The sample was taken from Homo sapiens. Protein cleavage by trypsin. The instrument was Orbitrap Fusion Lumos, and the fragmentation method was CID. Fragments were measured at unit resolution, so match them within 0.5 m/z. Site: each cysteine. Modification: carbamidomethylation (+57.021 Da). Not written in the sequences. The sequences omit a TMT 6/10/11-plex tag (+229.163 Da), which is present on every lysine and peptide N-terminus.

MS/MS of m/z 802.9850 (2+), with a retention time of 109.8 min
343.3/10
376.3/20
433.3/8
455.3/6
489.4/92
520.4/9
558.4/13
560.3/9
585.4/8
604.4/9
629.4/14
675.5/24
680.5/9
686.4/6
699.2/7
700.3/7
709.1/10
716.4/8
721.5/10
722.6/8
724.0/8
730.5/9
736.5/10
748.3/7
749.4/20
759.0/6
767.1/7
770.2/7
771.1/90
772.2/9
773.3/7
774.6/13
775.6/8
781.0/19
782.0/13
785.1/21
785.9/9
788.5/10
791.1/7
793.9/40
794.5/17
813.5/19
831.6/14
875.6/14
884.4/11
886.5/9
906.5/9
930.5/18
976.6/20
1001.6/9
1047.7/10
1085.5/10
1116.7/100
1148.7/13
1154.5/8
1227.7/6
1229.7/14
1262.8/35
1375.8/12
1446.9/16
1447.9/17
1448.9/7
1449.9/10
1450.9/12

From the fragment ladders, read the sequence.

Neutral mass 1603.955 Da (precursor m/z 802.9850, 2+).

y ladder as read from the C-terminus, with water plus a proton (19.018) as the base:
y1 376.3: +357.3 = K(+229.16)
y2 489.4: +113.1 = L/I
y3 604.4: +115.0 = D
y4 675.5: +71.1 = A
y5 774.6: +99.1 = V
y6 875.6: +101.0 = T
y7 976.6: +101.0 = T
y8 1047.7: +71.1 = A
y9 1148.7: +101.0 = T
y10 1262.8: +114.1 = N
From: last y ion; to: whole peptide (MH+); difference: 342.2 = L/I with the terminal +229.16

b ladder, starting at 1.007 for a proton, read from the N-terminus:
b1 343.3: +342.3 = L/I with the terminal +229.16
b3 558.4: +215.1 = tentatively N + T, or Q + S, order unknown
b4 629.4: +71.0 = A
b5 730.5: +101.1 = T
b6 831.6: +101.1 = T
b7 930.5: +98.9 = V
b8 1001.6: +71.1 = A
b9 1116.7: +115.1 = D
b10 1229.7: +113.0 = L/I
Subtracting water and the last b ion from MH+: 357.3 = K(+229.16)

Peptide: INTATTVADLK | calculated mass: 1603.955 Da. The mass differences alone cannot distinguish L from I.

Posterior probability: 0.99
Ion assignments:
- b1, 343.3
- y1, 376.3
- y2, 489.4
- b3, 558.4
- y3, 604.4
- b4, 629.4
- y4, 675.5
- b5, 730.5
- y5, 774.6
- y5 isotope, 775.6
- parent-H2O++, 793.9
- b6-H2O, 813.5
- b6, 831.6
- y6, 875.6
- b7, 930.5
- y7, 976.6
- b8, 1001.6
- y8, 1047.7
- b9, 1116.7
- y9, 1148.7
- b10, 1229.7
- y10, 1262.8